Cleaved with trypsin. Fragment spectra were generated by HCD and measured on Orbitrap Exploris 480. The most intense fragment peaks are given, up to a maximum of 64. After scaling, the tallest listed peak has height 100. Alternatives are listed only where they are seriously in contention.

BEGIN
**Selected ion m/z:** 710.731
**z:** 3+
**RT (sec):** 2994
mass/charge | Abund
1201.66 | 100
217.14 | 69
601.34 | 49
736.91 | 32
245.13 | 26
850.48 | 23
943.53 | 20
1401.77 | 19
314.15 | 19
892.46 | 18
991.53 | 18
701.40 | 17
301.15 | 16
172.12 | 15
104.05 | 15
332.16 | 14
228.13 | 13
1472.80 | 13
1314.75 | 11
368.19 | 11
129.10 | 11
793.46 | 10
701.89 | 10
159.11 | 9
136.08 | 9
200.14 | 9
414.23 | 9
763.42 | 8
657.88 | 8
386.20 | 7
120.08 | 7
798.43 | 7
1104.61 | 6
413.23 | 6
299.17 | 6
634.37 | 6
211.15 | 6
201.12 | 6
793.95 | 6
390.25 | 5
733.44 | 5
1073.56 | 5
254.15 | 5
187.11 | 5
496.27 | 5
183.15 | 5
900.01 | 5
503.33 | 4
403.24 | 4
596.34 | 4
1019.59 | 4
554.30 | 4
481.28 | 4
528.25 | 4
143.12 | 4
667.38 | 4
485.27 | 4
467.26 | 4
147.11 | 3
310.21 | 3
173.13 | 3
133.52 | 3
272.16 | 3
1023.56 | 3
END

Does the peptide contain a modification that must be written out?
The answer is no.

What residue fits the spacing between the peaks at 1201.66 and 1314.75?
Spacing 113.09 -> leucine or isoleucine (L/I), residue mass 113.08.

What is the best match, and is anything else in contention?
MLSVNLASLPIVEEMISRK
Confidence: 99%

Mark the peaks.
y1 at 147.11, y3 at 390.25, y4 at 503.33, y5 at 634.37, y6 at 763.42, y7 at 892.46, y8 at 991.53, y8^2 at 496.27, y9 at 1104.61, y10 at 1201.66, y10^2 at 601.34, y11 at 1314.75, y11^2 at 657.88, y12 at 1401.77, y12^2 at 701.40, y13 at 1472.80, y13^2 at 736.91, y14^2 at 793.46, y15^2 at 850.48, y16^2 at 900.01, y17^2 at 943.53, b2 at 245.13, b3 at 332.16, y1-H2O at 129.10, b3-H2O at 314.15, b4-H2O at 413.23, b5-NH3 at 528.25, a2 at 217.14, internal SV-CO at 159.11, internal LS-CO at 173.13, internal LP-CO at 183.15, internal SV at 187.11, internal NL-CO at 200.14, internal LS at 201.12, internal LP at 211.15, internal NL at 228.13, internal LAS-H2O at 254.15, internal LAS at 272.16, internal NLA at 299.17, internal SVN at 301.15, internal PIV at 310.21, internal NLAS at 386.20, internal LSVN at 414.23, imm M at 104.05

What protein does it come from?
Methenyltetrahydromethanopterin cyclohydrolase (mch, Q6LY02, Methanococcus maripaludis), residues 1 to 19.

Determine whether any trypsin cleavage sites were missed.
Yes: after R18 (1 in all).